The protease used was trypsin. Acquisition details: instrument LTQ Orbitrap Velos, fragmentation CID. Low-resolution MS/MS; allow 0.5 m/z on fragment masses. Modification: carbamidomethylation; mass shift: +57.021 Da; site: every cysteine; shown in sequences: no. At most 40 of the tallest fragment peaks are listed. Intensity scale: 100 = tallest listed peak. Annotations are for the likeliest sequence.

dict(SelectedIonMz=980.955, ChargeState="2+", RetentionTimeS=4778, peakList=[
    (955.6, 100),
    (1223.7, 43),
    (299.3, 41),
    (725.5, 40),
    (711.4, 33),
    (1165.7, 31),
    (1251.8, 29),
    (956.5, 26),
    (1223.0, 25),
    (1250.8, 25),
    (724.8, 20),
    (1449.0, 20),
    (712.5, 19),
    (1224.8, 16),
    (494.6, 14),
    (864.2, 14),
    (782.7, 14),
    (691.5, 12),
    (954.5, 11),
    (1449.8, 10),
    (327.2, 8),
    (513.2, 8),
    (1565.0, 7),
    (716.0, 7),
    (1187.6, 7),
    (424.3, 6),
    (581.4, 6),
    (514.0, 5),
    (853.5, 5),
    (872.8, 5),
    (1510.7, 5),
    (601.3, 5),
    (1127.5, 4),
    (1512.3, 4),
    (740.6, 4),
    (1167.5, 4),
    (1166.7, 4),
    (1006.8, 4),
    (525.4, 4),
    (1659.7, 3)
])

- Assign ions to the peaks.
  711.4 y_5 | 955.6 y_7 +PF | 1165.7 y_9 +PL | 1223.0 y_10 +G | 1449.0 y_12 +PE | 724.8 y_12^2 | 782.7 y_13^2 +D | 327.2 b_2 +YY | 513.2 b_4 +AD | 1006.8 b_9 | 1250.8 b_11 +PF | 1510.7 b_13 +PY | 716.0 y_12-H2O^2 | 299.3 a_2 | 712.5 y_5+i | 956.5 y_7+i | 1166.7 y_9+i | 1449.8 y_12+i

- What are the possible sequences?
  YYADPEGPLPFPYFER - 99%

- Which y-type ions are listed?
  y5, y7, y9, y10, y12 and y13.